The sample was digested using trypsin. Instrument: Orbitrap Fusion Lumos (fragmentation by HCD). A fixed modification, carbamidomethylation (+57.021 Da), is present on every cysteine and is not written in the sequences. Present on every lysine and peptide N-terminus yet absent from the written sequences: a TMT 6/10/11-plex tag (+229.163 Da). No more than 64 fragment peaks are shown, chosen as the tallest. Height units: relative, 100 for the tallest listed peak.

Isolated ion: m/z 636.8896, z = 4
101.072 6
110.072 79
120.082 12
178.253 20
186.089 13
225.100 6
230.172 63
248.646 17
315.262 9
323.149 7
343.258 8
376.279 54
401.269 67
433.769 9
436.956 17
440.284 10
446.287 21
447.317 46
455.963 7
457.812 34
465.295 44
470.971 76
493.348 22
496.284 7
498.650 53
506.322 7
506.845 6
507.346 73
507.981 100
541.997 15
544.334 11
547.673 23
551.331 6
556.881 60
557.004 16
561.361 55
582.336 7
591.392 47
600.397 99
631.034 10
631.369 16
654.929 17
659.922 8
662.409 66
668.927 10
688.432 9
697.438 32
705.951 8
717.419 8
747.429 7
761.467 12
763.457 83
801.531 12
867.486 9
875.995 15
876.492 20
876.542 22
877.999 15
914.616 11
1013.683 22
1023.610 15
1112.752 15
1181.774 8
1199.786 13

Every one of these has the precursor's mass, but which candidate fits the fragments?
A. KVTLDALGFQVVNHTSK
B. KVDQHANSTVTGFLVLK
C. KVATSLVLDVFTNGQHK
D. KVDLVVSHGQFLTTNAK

D; KVDLVVSHGQFLTTNAK. b and y ions that find a matching peak: 3 for A, 4 for B, 2 for C and 24 for D.

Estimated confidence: 99%
Peak identities: 507.981 -> b10+++, 600.397 -> b7++, 763.457 -> y5, 110.072 -> immonium H, 507.346 -> b5++, 401.269 -> b3++, 662.409 -> y4, 230.172 -> intact tag, 556.881 -> b6++, 561.361 -> y3, 376.279 -> y1, 591.392 -> b7-H2O++, 447.317 -> y2, 465.295 -> b9+++, 457.812 -> b4++, 697.438 -> b9++, 876.542 -> y6, 1013.683 -> b5, 446.287 -> b8+++, 557.004 -> b11+++, 1112.752 -> b6, 1023.610 -> y7, 186.089 -> int. GQ, 1199.786 -> b7, 120.082 -> immonium F, 801.531 -> b3, 761.467 -> b10++, 914.616 -> b4, 544.334 -> y3-NH3, 668.927 -> b8++, 688.432 -> b9-H2O++, 1181.774 -> b7-H2O, 659.922 -> b8-H2O++, 323.149 -> int. HGQ, 101.072 -> immonium Q, 225.100 -> int. SH